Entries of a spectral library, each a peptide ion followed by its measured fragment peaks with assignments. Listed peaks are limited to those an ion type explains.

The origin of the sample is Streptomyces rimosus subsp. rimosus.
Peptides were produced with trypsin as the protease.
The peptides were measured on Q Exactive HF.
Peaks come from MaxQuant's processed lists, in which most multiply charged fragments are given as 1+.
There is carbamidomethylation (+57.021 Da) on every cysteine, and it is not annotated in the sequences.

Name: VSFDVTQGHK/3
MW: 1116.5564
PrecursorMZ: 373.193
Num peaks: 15
84.045 18 imm Q-17
84.082 37 imm K-17
110.072 53 imm H
120.081 100 imm F
129.103 49 y1-18
130.087 26 y1-17
147.113 70 y1
159.113 32 a2
187.108 34 b2
284.170 17 y2
341.193 27 y3
469.251 16 y4
570.301 52 y5
669.370 28 y6
784.396 65 y7
Confidence: 99%

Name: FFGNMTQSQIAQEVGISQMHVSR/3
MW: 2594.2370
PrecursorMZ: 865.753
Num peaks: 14
262.152 13 y2
267.150 37 a2
295.146 14 b2
361.222 9 y3
498.281 19 y4
629.318 13 y5
757.375 12 y6
844.412 38 y7
957.492 15 y8
1014.519 100 y9
1242.632 37 y11
1370.692 14 y12
1441.724 47 y13
1554.815 13 y14
Confidence: 99%